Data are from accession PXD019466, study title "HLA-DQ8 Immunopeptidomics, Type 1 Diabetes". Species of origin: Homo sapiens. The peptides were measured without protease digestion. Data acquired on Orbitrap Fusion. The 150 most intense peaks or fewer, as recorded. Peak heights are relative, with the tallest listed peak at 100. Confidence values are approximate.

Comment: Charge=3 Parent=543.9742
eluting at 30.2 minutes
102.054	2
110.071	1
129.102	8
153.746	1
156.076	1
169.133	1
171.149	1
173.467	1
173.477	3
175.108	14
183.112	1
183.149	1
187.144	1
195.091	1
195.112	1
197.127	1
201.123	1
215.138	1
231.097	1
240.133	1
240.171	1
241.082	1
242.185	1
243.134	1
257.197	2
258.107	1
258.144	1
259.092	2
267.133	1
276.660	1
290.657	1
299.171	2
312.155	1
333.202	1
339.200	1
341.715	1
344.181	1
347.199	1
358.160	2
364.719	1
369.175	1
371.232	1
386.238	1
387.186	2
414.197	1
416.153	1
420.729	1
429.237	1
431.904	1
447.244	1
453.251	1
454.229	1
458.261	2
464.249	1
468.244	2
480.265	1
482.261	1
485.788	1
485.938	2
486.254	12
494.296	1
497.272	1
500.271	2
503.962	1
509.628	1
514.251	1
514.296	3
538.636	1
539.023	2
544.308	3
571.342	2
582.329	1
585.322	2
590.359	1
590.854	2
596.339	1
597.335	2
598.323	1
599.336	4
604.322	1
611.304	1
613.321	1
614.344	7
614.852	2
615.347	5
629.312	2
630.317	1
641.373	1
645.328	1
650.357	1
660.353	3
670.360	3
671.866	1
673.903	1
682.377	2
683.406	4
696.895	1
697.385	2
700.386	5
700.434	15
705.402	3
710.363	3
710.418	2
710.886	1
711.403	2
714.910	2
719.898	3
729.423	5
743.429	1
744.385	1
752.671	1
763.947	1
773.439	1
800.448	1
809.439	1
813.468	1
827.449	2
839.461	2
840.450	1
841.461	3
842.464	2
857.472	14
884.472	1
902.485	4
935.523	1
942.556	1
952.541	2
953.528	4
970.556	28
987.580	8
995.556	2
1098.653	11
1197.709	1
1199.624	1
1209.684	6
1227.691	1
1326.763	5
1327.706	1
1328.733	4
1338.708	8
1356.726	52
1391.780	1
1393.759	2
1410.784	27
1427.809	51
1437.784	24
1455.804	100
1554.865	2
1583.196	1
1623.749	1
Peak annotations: y2 +VG at 175.11, y6 at 660.35, y7 +I at 773.44, y8 +E at 902.49, b2 +KK at 257.20, b2++ at 129.10, b3 +E at 386.24, b4 +Q at 514.30, b6++ +TI at 364.72, b7 +E at 857.47, b7++ at 429.24, b8 +I at 970.56, b8++ at 485.79, b9 +K at 1098.65, b10 +E at 1227.69, b10++ at 614.34, b11 +E at 1356.73, b12 +V at 1455.80, b13 +V at 1554.87, y5-H2O at 514.25, y8-H2O at 884.47, b2-NH3 at 240.17, b4-NH3 at 497.27, b5-H2O at 597.34, b5-NH3 at 598.32, b5-H2O++ at 299.17, b6-H2O at 710.42, b6-NH3 at 711.40, b7-H2O at 839.46, b7-NH3 at 840.45, b7-NH3++ at 420.73, b8-H2O at 952.54, b8-NH3 at 953.53, b10-H2O at 1209.68, b11-H2O at 1338.71, b11-NH3++ at 670.36, b12-H2O at 1437.78, b12-NH3++ at 719.90, a8 at 942.56, a11 at 1328.73, a12 at 1427.81, int TI-CO at 187.14, int TI-H2O at 197.13, int TI at 215.14, int EE-CO at 231.10, int KE-H2O at 240.13, int EE-H2O at 241.08, int IK at 242.19, int IE at 243.13, int EQ at 258.11, int KE at 258.14, int EE at 259.09, int TIE at 344.18, int EEV at 358.16, int KEE-H2O at 369.18, int EIK at 371.23, int KEE at 387.19, int KEEV at 486.25, int EIKE at 500.27, imm. E at 102.05
Top candidate: KKEQTIEIKEEVVG (prob. 99%)
PTMs: none
Explained intensity: 71%
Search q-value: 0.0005
Protein: B-lymphocyte antigen CD20 (MS4A1, P11836)
Taxon: Homo sapiens
Stretches of unproven order: T5-I6